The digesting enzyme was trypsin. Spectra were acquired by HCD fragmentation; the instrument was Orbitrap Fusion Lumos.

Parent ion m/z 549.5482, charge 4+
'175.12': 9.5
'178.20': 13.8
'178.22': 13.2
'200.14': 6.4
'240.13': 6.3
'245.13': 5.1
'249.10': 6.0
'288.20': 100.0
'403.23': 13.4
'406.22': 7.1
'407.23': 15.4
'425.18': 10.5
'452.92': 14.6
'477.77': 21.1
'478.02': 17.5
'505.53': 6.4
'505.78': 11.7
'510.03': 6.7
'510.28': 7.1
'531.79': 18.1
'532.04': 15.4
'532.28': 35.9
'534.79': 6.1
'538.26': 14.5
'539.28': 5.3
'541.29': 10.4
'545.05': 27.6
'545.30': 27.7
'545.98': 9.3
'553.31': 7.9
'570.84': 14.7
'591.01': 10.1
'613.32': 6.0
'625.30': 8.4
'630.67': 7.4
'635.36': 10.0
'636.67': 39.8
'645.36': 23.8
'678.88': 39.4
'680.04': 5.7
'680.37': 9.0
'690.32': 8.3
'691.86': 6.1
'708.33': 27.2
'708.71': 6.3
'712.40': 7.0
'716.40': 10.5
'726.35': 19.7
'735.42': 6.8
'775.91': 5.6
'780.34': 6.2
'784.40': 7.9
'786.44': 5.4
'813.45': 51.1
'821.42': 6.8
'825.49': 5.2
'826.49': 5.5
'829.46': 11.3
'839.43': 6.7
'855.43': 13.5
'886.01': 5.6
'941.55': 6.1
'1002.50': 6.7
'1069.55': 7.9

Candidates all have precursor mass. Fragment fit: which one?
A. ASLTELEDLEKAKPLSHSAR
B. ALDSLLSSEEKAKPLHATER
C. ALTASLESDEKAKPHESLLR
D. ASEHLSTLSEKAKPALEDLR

It is D, ASEHLSTLSEKAKPALEDLR. How many b and y ions does each candidate match? 2 for A, 2 for B, 3 for C and 26 for D.

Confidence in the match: 99%
Peak annotations: 175.12 y1; 288.20 y2; 403.23 y3; 532.28 y4; 645.36 y5; 716.40 y6; 813.45 y7; 407.23 y7++; 941.55 y8; 570.84 y10++; 635.36 y11++; 678.88 y12++; 452.92 y12+++; 735.42 y13++; 829.46 y15++; 553.31 y15+++; 886.01 y16++; 591.01 y16+++; 477.77 y17++++; 510.03 y18++++; 708.71 y19+++; 531.79 y19++++; 425.18 b4; 538.26 b5; 625.30 b6; 726.35 b7; 839.43 b8; 691.86 b13++; 775.91 b15++; 708.33 b7-H2O; 821.42 b8-H2O; 545.05 p-H2O++++; 545.30 p-NH3++++; 200.14 int(KA); 478.02 y17++++ isotope; 532.04 y19++++ isotope